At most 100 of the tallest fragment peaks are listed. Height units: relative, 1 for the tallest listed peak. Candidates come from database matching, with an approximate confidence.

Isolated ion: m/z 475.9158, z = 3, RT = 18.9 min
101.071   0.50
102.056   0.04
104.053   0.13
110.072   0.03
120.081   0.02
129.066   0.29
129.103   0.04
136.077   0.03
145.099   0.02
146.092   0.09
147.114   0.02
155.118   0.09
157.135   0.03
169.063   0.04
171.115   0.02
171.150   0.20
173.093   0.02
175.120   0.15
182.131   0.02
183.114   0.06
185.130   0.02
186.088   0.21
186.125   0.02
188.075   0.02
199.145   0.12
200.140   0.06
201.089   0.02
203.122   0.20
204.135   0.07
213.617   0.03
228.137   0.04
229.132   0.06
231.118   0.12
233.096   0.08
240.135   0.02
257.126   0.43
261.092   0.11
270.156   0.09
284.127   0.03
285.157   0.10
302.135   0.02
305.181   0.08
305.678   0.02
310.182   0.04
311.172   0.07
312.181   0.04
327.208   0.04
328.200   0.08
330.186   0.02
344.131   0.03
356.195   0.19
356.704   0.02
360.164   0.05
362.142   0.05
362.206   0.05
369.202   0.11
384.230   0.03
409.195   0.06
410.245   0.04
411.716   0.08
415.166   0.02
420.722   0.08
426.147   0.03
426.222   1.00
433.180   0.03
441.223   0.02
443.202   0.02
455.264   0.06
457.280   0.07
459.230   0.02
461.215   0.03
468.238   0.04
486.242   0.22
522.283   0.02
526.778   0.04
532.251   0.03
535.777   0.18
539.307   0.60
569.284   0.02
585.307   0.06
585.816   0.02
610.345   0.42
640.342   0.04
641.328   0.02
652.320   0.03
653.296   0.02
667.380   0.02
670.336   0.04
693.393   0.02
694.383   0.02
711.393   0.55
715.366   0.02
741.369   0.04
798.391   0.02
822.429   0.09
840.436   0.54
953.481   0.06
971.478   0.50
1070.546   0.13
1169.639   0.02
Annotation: {"101.07": "a2", "102.06": "immonium E", "104.05": "immonium M", "110.07": "immonium H", "129.07": "b2", "145.10": "int TA-28", "157.14": "int AL-28", "171.12": "int LG", "171.15": "int VV-28", "173.09": "int TA", "175.12": "y1", "185.13": "int AL", "186.09": "int GQ", "199.15": "int VV", "200.14": "int QV-28", "203.12": "int VM-28", "213.62": "y4^2", "228.14": "int QV", "229.13": "a3", "231.12": "int VM", "233.10": "int ME-28", "257.13": "b3", "261.09": "int ME", "270.16": "y5^2", "284.13": "int ETA-18", "285.16": "int GQV", "302.14": "int ETA", "305.68": "y6^2", "312.18": "y2", "328.20": "a4", "330.19": "int VVM", "344.13": "int MET-18", "356.20": "b4", "362.14": "int MET", "369.20": "y3", "409.20": "y4-17", "411.72": "y8-18^2", "420.72": "y8^2", "426.22": "y4", "433.18": "int META", "455.26": "b5", "459.23": "int VVME", "486.24": "y9^2", "522.28": "y5-17", "535.78": "y10^2", "539.31": "y5", "569.28": "b6-17", "585.31": "y11^2", "610.35": "y6", "711.39": "y7", "798.39": "b8-18", "822.43": "y8-18", "840.44": "y8", "971.48": "y9", "1070.55": "y10"}
Potential peptides:
* AGQVVMETALGGHR, probability 99%
Modified residues: none
Monoisotopic mass: 1424.7194 Da
Mass error: +4.3 ppm
Protein match: Hydrogenase expression/formation protein HypE (hypE, Q72F88)

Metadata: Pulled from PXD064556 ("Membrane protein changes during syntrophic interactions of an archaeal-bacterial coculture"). Species in the dataset: Nitratidesulfovibrio vulgaris str. Hildenborough and Methanococcus maripaludis S2. Conditions of this sample: material: whole cells; medium: CCMA medium, anaerobic, 37 °C; time: stationary phase. The peptides result from digestion with trypsin. Fragmentation: HCD; instrument: Orbitrap Exploris 480.